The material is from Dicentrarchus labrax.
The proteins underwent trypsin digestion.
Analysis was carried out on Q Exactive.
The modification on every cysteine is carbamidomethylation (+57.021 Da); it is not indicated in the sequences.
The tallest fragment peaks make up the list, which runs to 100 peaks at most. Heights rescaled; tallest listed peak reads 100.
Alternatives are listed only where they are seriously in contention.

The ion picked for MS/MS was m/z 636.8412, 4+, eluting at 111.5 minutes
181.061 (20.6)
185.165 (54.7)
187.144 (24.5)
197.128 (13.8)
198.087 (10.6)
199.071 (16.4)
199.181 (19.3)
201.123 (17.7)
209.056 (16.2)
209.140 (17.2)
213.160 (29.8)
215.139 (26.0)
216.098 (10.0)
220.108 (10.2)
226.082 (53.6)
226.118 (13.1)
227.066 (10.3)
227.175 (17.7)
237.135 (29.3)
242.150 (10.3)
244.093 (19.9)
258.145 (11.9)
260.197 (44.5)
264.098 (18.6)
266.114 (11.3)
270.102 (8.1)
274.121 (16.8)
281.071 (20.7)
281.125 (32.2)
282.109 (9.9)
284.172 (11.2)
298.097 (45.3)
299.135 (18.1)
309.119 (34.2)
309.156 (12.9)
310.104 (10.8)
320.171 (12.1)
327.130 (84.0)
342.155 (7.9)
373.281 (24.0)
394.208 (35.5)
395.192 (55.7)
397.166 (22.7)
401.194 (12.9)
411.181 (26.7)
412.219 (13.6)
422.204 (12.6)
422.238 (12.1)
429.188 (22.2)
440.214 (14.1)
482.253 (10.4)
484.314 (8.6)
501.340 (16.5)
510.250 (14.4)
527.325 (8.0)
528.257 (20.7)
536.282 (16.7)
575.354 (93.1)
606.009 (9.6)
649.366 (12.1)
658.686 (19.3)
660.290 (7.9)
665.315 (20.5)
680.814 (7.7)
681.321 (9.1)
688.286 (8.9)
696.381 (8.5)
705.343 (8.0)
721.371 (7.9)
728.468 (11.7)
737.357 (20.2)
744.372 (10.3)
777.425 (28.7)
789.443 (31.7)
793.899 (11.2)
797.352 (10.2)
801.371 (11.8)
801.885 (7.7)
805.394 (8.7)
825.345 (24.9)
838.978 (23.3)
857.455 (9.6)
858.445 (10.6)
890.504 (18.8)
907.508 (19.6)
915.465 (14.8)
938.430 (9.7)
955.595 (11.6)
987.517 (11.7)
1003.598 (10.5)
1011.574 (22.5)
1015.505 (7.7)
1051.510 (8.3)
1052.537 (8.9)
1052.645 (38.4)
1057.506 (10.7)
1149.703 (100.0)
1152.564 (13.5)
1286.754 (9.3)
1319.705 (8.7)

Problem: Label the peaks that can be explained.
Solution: {"y2 +LK": 260.197, "y3 +L": 373.281, "y3++": 187.144, "y4 +Q": 501.340, "y6 +NI": 728.468, "y8 +NI": 955.595, "y9 +P": 1052.645, "y10 +P": 1149.703, "y10++": 575.354, "y11 +H": 1286.754, "y14++ +SGF": 789.443, "y15++ +V": 838.978, "y16++ +H": 907.508, "y17++ +C": 987.517, "y17+++": 658.686, "y18+++ +I": 696.381, "b2 +EN": 244.093, "y4-NH3": 484.314, "b2-H2O": 226.082, "b2-NH3": 227.066, "b3-H2O": 327.130, "b4-H2O": 440.214, "a2": 216.098, "int. PPN": 309.156, "int. GFH": 342.155, "int. CHV": 397.166, "int. ICH": 411.181, "int. PPNI": 422.238, "int. SGFH": 429.188, "int. ICHV": 510.250, "int. PPNIN": 536.282, "int. PPNINI": 649.366}

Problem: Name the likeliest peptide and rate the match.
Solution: ENTLICHVSGFHPPNINIQLLK (near certain, 99%)

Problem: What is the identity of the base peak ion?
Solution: The signal at m/z 1149.703 corresponds to y10, namely the last 10 residues (PPNINIQLLK), charge 1+.

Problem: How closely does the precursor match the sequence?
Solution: The calculated m/z is 636.8402, so the error is +1.5 ppm.

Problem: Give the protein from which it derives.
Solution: Beta-2-microglobulin (b2m, G9BBW4), residues 39 to 60.

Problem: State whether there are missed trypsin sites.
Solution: Missed cleavages: none.